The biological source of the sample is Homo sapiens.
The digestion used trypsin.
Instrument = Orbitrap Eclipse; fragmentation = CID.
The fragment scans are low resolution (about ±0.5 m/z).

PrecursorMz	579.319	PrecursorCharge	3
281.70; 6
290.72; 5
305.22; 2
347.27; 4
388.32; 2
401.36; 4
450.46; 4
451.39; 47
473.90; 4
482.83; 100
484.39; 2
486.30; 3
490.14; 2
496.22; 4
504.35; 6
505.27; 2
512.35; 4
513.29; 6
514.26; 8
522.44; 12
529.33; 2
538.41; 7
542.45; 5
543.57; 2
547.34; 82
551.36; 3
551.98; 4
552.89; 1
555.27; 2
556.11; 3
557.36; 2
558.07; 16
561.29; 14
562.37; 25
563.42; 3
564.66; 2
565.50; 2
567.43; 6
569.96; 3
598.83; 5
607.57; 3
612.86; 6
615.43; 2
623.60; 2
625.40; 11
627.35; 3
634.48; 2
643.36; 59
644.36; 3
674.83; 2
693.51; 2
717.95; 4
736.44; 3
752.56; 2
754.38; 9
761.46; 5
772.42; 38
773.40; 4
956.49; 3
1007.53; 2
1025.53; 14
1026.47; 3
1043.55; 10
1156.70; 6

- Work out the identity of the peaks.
  290.72 (y2++), 347.27 (y3++), 451.39 (y1), 482.83 (y6++), 512.35 (b5), 513.29 (b10-H2O++), 522.44 (b10++), 547.34 (y7++), 562.37 (y2-H2O), 612.86 (y8++), 625.40 (b6-H2O), 643.36 (b6 or b12++), 693.51 (y3), 717.95 (y10++), 754.38 (b7-H2O), 761.46 (y11++), 772.42 (b7), 773.40 (b7 isotope), 956.49 (b9), 1025.53 (b10-H2O), 1026.47 (b10-H2O isotope), 1043.55 (b10), 1156.70 (b11)

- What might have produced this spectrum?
  - ITSPLMEPSSIEK(+304.21) (almost certain, 99%)

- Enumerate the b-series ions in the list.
  b5, b7, b9, b10 and b11.